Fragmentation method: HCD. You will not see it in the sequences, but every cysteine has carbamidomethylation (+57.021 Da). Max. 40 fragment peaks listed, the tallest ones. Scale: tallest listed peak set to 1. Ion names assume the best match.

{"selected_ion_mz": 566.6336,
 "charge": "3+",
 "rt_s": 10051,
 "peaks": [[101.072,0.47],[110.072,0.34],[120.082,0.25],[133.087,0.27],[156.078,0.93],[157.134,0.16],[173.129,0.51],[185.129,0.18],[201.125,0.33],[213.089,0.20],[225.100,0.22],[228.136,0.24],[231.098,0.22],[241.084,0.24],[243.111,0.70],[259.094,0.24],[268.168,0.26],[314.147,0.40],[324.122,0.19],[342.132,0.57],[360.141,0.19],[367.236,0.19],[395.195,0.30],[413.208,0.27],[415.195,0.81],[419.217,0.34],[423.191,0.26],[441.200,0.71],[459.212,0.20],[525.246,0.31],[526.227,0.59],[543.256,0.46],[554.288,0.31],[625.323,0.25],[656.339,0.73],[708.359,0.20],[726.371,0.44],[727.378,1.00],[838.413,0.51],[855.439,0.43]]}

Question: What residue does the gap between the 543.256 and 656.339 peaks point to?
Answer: The distance between the peaks is 113.083, which fits the residue mass of leucine or isoleucine (L/I), 113.084.

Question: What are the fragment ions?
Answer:
- y1+, 156.078
- y2+, 243.111
- y3+, 314.147
- y4+, 415.195
- y5+, 543.256
- y6+, 656.339
- y7+, 727.378
- y8+, 855.439
- b2+, 259.094
- b3+, 360.141
- b4+, 459.212
- y2-H2O+, 225.100
- y5-H2O+, 525.246
- y5-NH3+, 526.227
- y8-NH3+, 838.413
- y8-H2O++, 419.217
- b2-H2O+, 241.084
- b3-H2O+, 342.132
- b4-H2O+, 441.200
- b5-H2O+, 554.288
- b6-H2O+, 625.323
- b7-H2O+, 726.371
- a2+, 231.098
- internal LA-CO, 157.134
- internal TV-CO, 173.129
- internal LA, 185.129
- internal TV, 201.125
- internal VQ, 228.136
- immonium Q, 101.072
- immonium H, 110.072

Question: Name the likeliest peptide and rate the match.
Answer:
  EETVLATVQALQTASH (99%)

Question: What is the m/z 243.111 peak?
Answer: The ion y2+ gives the peak at m/z 243.111; it corresponds to the last 2 residues (SH), charge 1+.

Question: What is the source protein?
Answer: Dolichyl-diphosphooligosaccharide--protein glycosyltransferase subunit 2 (RPN2, P04844), residues 155 to 170.

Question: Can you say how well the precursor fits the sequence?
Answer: Expected m/z 566.6283; deviation +9.3 ppm.